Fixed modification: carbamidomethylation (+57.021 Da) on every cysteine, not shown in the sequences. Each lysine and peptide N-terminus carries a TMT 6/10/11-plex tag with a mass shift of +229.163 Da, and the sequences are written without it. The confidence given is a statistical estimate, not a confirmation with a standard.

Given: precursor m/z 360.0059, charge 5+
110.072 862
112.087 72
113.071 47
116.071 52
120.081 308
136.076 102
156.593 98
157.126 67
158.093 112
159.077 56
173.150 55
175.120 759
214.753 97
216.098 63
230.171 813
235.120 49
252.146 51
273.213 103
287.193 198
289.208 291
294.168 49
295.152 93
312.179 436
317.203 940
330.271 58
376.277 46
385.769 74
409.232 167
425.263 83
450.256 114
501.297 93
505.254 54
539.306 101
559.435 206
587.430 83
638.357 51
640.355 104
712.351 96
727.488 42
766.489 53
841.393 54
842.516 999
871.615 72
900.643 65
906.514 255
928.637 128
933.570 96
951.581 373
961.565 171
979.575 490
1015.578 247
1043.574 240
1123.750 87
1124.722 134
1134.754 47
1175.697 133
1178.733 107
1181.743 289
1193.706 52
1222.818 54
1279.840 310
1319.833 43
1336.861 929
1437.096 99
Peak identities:
b4-CH4SO: 842.516
imm. H: 110.072
intact tag: 230.171
y1: 175.120
b5-CH4SO: 979.575
y2: 312.179
b4: 906.514
a5: 1015.578
b5: 1043.574
a1: 559.435
y1-NH3: 158.093
y5: 640.355
y4: 539.306
y2++: 156.593
y2-NH3: 295.152
y3: 425.263
b1: 587.430
imm. R-NH3: 112.087
b7-CH4SO: 1193.706
y2-H2O: 294.168
b3-CH4SO: 727.488
Candidates, best first:
- KM[+15.9949]GDHLTNLHR [99%]
Modifications: oxidation on M2
Molecular formula: C71[13C]8H132N22[15N]2O21S
Monoisotopic mass: 1794.9929 Da
Bond coverage: 8 of 10
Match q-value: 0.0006
From protein: Ferritin light chain (FTL, P02792)
Taxon: Homo sapiens
Neutral mass: 1794.993 Da
Order taken from the database: M2-D4

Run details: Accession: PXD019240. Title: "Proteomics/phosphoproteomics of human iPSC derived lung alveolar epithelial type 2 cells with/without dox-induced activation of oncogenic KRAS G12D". The biological material was derived from Homo sapiens. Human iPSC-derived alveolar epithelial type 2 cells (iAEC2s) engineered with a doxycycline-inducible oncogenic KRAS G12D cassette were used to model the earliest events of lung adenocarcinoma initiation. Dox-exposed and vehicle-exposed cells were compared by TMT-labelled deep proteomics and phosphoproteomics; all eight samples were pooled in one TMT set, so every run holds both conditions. Recorded for this sample: strain: iPSC line with NKX2-1 GFP and SFTPC tdTomato reporters; material: iPSC-derived alveolar epithelial type 2 cells; genotype: doxycycline-inducible KRAS G12D in AAVS1; extract: whole proteome; tmt mix: doxycycline vs vehicle. enzyme=trypsin. Instrument | Q Exactive HF-X. Processing: isotope clusters collapsed and converted to charge 1; other peaks left as measured.